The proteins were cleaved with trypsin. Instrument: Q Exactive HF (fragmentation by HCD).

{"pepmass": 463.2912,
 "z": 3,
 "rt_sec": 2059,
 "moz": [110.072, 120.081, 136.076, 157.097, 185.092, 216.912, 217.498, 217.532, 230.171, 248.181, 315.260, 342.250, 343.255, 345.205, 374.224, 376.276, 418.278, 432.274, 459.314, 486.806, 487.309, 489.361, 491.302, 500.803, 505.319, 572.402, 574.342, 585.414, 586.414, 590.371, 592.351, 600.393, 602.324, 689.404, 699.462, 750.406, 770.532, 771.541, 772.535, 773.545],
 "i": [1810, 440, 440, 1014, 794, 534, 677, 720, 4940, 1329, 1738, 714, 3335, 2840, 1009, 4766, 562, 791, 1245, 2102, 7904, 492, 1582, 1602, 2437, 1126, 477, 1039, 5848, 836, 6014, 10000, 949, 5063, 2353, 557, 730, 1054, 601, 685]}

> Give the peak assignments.
376.276,y1
505.319,y2
592.351,y3
689.404,y4
345.205,y4 2+
374.224,b2
487.309,b3
600.393,b4
699.462,b5
574.342,y3-H2O
459.314,a3
572.402,a4
157.097,internal PS-CO
185.092,internal PS
230.171,whole tag

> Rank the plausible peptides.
{"[TMT6plex]-SGILVPSEK[TMT6plex]": "firm, 99%"}

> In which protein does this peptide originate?
Microtubule-associated protein 2 (Map2, P15146), residues 1637 to 1645.

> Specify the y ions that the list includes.
y1, y2, y3 and y4.

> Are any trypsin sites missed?
No site was missed.

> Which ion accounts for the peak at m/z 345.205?
The ion at m/z 345.205 is y4 2+, corresponding to the last 4 residues (PSEK), charge 2+.